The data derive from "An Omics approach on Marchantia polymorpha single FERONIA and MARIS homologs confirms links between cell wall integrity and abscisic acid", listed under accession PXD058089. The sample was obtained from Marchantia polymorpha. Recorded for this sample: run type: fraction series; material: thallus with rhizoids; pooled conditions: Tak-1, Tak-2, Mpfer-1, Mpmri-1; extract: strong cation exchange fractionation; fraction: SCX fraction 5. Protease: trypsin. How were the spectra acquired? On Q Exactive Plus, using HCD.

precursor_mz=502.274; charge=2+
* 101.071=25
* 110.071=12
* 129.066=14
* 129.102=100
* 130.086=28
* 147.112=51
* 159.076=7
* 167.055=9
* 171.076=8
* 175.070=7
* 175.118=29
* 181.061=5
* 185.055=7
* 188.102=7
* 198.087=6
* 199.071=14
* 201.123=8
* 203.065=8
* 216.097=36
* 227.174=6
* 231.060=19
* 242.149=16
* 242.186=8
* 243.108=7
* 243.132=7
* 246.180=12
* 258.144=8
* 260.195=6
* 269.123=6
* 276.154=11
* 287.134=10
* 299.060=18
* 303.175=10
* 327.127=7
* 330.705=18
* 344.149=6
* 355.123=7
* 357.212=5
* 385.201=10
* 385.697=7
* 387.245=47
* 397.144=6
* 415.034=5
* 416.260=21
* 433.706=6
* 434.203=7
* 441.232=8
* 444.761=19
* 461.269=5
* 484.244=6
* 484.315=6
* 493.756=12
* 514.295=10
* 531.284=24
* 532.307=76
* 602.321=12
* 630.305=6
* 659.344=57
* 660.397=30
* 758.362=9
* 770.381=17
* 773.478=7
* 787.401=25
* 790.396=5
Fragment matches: 147.112 (y1), 246.180 (y2), 532.307 (y5), 660.397 (y6), 330.705 (y6^2), 773.478 (y7), 387.245 (y7^2), 444.761 (y8^2), 231.060 (b2), 630.305 (b6), 758.362 (b7), 129.102 (y1-H2O), 130.086 (y1-NH3), 357.212 (y3-NH3), 514.295 (y5-H2O), 258.144 (y5-NH3^2), 203.065 (a2), 493.756 (parent-NH3^2), 269.123 (int(GTQ-H2O)), 287.134 (int(GTQ)), 101.071 (immonium Q)
Suggested sequence: DDLKGTQVK
Confidence in the match: high
Could also be: none
Modifications: none; Calculated mass: 1002.5346 Da; Share of listed intensity explained: 50%; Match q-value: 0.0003; Order not fixed by the main ion series: G5-T6
Probably mixed in: TNQGADLQR (2+, m/z 501.75): 175.118 (y1), 216.097 (b2), 303.175 (y2), 416.260 (y3), 531.284 (y4), 602.321 (y5), 659.344 (y6), 787.401 (y7)